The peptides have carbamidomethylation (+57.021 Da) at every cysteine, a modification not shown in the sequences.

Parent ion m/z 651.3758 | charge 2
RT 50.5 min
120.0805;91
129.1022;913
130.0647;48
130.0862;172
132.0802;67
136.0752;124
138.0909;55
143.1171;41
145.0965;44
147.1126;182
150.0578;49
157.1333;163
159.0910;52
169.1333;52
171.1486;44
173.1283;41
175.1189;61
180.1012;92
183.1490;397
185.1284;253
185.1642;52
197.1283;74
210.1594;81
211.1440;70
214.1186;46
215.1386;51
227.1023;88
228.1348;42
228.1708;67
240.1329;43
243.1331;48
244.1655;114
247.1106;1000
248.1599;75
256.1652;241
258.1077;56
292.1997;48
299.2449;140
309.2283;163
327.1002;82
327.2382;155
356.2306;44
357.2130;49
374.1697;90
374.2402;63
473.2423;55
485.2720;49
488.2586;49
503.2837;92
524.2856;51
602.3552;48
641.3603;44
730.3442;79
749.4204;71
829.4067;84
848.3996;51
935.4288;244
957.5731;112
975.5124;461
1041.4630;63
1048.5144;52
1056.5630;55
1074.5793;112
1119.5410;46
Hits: {"KVVPEFVEQVK": "near certain, 99%"}
Chemical formula: C61H100N14O17
Theoretical neutral mass: 1300.7391 Da
Intensity explained: 43%
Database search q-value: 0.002
Peptide ends: one end was not made by the enzyme
Annotated peaks:
120.08  imm. F
129.10  y1-H2O
130.09  y1-NH3
147.11  y1
210.16  b2-H2O
211.14  b2-NH3
228.17  b2
299.24  a3
309.23  b3-H2O
327.24  b3
356.23  y3-H2O
357.21  y3-NH3
374.17  internal PEF
374.24  y3
473.24  internal VPEF
485.27  y4-H2O
488.26  y8²⁺
503.28  y4
602.36  y5
730.34  internal PEFVEQ
749.42  y6
975.51  y8
1056.56  b9
1074.58  y9

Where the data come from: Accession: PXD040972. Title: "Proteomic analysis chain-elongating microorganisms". Experimental condition: organism: Clostridium kluyveri-dominated enrichment culture; material: cell pellet; medium: mineral medium. The proteins had been digested by trypsin. Fragmentation was carried out by HCD, with Q Exactive as the instrument.